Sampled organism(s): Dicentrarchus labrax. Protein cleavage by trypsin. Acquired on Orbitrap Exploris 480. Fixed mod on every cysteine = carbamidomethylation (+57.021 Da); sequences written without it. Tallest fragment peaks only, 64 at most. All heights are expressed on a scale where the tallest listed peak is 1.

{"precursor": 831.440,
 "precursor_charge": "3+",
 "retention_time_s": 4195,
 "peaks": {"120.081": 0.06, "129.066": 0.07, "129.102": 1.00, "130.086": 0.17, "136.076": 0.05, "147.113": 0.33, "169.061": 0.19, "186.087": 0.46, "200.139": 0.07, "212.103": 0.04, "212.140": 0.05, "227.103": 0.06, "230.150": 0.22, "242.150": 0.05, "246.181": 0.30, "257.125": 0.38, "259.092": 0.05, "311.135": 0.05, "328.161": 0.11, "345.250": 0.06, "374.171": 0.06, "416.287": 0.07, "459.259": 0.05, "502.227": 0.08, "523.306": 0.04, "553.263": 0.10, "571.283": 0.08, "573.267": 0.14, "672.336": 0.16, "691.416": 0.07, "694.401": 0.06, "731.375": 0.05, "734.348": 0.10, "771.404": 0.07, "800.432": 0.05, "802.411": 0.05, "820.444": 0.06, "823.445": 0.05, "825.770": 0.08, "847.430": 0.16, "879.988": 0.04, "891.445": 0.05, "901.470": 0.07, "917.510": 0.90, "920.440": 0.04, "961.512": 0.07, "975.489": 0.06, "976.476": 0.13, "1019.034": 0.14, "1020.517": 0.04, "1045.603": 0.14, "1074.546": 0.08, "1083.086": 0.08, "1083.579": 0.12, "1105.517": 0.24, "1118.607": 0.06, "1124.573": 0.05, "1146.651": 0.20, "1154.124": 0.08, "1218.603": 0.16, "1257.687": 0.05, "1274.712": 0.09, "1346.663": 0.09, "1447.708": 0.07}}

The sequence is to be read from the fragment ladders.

Precursor m/z 831.440, charge 3+, neutral mass 2491.298 Da.

Beginning at water plus a proton (19.018), read the y ions from the C-terminus:
y1 147.113: +128.095 = K
y2 246.181: +99.068 = V
y3 345.250: +99.069 = V
y4 416.287: +71.037 = A
y6 691.416: +275.129 = tentatively F + Q, or K + M(+15.99), order unknown
y8 917.510: +226.094 = tentatively E + P, order unknown
y9 1045.603: +128.093 = K
y10 1146.651: +101.048 = T
y11 1274.712: +128.061 = Q
From the last y ion to the intact peptide (MH+): 1217.59 = an open gap

b ions read from the N-terminal end; the starting point is a proton (1.007):
b2 186.087: +185.080 = tentatively A + N, or G + Q, order unknown
b3 257.125: +71.038 = A
b4 328.161: +71.036 = A
b6 571.283: +243.122 = tentatively D + K, or R + S, order unknown
b7 734.348: +163.065 = Y
b8 847.430: +113.082 = L/I
b9 976.476: +129.046 = E
b10 1105.517: +129.041 = E
b11 1218.603: +113.086 = L/I
b12 1346.663: +128.060 = Q
b13 1447.708: +101.045 = T

Putting the steps together: <185.080>AA<243.122>YLEELQTK<226.094><275.129>AVVK. This is not a full sequence. Mass does not tell L from I, so L stands for either.

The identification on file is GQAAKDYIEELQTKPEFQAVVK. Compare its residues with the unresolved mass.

185.080: GQ, 185.080 by calculation
243.122: KD, 243.122 by calculation
226.094: PE, 226.095 by calculation
275.129: FQ, 275.127 by calculation
The whole peptide comes to 2491.296 Da, against 2491.298 measured.

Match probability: 99%
Identified fragments: immonium F 120.081; y1-H2O 129.102; y1-NH3 130.086; immonium Y 136.076; y1 147.113; b2-NH3 169.061; b2 186.087; int(AK) 200.139; int(TK-H2O) 212.140; int(PE) 227.103; int(TK) 230.150; int(LQ) 242.150; y2 246.181; b3 257.125; int(EE) 259.092; b4-NH3 311.135; b4 328.161; y3 345.250; int(PEF) 374.171; y4 416.287; y8(2+) 459.259; int(PEFQ) 502.227; y9(2+) 523.306; b10(2+) 553.263; b6 571.283; int(PEFQA) 573.267; int(PEFQAV) 672.336; y6 691.416; y12(2+) 694.401; b7 734.348; y14(2+) 823.445; prec-NH3(3+) 825.770; b8 847.430; y15(2+) 879.988; y8 917.510; y16(2+) 961.512; b9 976.476; y17(2+) 1019.034; y9 1045.603; b19(2+) 1074.546; y18(2+) 1083.086; y18(2+)+i 1083.579; b10 1105.517; y19(2+) 1118.607; y10 1146.651; y20(2+) 1154.124; b11 1218.603; y11-NH3 1257.687; y11 1274.712; b12 1346.663; b13 1447.708